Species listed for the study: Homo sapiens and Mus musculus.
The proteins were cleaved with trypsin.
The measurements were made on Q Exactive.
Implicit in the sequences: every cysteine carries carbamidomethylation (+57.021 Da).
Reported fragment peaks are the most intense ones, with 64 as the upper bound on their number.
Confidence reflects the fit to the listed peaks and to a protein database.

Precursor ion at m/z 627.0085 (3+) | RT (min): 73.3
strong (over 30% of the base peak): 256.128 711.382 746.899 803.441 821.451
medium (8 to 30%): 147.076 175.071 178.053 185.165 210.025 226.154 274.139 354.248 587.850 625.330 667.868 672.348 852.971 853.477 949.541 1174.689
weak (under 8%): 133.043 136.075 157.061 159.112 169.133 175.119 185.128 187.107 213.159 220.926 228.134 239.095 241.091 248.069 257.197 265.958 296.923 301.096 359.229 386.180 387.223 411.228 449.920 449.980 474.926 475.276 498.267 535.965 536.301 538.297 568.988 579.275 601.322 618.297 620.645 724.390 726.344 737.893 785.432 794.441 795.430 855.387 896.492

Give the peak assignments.
175.119: y1 +R, 538.297: y4 +SYL, 625.330: y5 +S, 821.451: y7 +PV, 411.228: y7 2+, 949.541: y8 +K, 475.276: y8 2+, 1174.689: y10 +PK, 587.850: y10 2+, 667.868: y11 2+ +C, 711.382: y12 2+ +S, 746.899: y13 2+ +A, 803.441: y14 2+ +L, 535.965: y14 3+, 852.971: y15 2+ +V, 568.988: y15 3+, 896.492: y16 2+ +S, 175.071: b2 +SS, 274.139: b3 +V, 387.223: b4 +L, 737.893: y13-H2O 2+, 794.441: y14-H2O 2+, 157.061: b2-H2O, 256.128: b3-H2O, 147.076: a2, 359.229: a4, 159.112: int. SV-CO, 185.128: int. LA, 185.165: int. VL-CO, 187.107: int. SV, 213.159: int. VL, 226.154: int. PK, 248.069: int. SC, 257.197: int. KK, 354.248: int. PKK, 133.043: immonium C(cam), 136.075: immonium Y, 536.301: y14 3+ isotope, 853.477: y15 2+ isotope

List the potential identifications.
SSVLASCPKKPVSSYLR
How sure: 0.99